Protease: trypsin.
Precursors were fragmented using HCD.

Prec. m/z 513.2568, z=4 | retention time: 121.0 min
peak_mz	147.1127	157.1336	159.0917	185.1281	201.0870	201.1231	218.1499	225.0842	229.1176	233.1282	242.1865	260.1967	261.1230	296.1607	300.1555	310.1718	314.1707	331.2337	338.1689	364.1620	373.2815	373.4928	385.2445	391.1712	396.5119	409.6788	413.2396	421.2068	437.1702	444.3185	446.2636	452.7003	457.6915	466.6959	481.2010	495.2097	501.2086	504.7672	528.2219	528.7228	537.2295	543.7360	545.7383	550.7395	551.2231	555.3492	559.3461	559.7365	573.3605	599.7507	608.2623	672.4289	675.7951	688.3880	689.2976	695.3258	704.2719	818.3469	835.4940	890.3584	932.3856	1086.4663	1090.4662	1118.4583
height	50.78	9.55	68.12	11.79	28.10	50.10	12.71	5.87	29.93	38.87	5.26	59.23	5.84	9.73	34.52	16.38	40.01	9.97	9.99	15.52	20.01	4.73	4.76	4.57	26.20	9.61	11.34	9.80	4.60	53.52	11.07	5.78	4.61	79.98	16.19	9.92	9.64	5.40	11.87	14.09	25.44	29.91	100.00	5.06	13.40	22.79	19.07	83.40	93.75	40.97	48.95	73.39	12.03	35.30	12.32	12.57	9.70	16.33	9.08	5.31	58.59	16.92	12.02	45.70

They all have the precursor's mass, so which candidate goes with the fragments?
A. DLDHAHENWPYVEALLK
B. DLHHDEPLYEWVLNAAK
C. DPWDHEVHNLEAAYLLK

The answer is DLDHAHENWPYVEALLK, option A. Looking at matched b and y ions, we get 18 for A, 3 for B and 3 for C.

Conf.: 99%
Peak assignments: y1 = 147.11, AL-CO internal = 157.13, imm. W = 159.09, AL internal = 185.13, EA internal = 201.09, a2 = 201.12, b2 = 229.12, PY-CO internal = 233.13, y2-H2O = 242.19, y2 = 260.20, PY internal = 261.12, EAL-H2O internal = 296.16, VEA internal = 300.16, EAL internal = 314.17, y3 = 373.28, b9^3 = 373.49, b7^2 = 409.68, VEAL internal = 413.24, y4 = 444.32, b8-H2O^2 = 457.69, b8^2 = 466.70, b4 = 481.20, b9-NH3^2 = 551.22, y5-H2O = 555.35, b9^2 = 559.74, y5 = 573.36, b10-NH3^2 = 599.75, b10^2 = 608.26, y6 = 672.43, b6 = 689.30, b7 = 818.35, y7 = 835.49, b8 = 932.39, a9 = 1090.47, b9 = 1118.46